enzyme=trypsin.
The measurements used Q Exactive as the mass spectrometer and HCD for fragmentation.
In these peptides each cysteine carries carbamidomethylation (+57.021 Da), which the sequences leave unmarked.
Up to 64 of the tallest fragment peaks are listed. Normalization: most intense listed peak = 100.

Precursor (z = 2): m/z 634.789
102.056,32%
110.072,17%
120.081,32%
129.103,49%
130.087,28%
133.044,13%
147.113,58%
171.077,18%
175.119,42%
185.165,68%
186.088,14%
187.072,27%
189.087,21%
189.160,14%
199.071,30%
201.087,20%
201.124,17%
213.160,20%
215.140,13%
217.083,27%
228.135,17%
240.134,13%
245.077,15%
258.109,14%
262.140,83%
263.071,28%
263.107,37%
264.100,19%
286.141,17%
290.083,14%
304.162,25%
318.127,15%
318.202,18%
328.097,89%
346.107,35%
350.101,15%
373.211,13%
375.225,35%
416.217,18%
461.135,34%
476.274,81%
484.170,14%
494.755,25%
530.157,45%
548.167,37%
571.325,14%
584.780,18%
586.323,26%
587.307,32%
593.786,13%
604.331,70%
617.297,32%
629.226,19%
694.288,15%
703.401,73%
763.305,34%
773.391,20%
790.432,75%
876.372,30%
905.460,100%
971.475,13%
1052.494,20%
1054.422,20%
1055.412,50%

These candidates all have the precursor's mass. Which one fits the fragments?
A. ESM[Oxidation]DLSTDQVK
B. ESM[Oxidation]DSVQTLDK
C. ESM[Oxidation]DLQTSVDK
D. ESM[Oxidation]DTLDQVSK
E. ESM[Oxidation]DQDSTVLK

The answer is B, ESM[Oxidation]DSVQTLDK. b and y ion matches: 5 for A, 10 for B, 6 for C, 5 for D and 5 for E.

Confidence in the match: very high
Assigned peaks: y8 905.460 | y2 262.140 | y4 476.274 | y7 790.432 | y6 703.401 | y5 604.331 | y1 147.113 | y1-H2O 129.103 | b5-H2O 548.167 | b3-H2O 346.107 | y3 375.225 | b4-H2O 461.135 | y5-NH3 587.307 | a1 102.056 | b2-H2O 199.071 | y1-NH3 130.087 | internal-M[Oxidation]D 263.071 | b2 217.083 | y5-H2O 586.323 | a2 189.087 | y9 1052.494 | internal-SVQT 416.217 | internal-VQ 228.135 | internal-SM[Oxidation]D 350.101 | internal-TL 215.140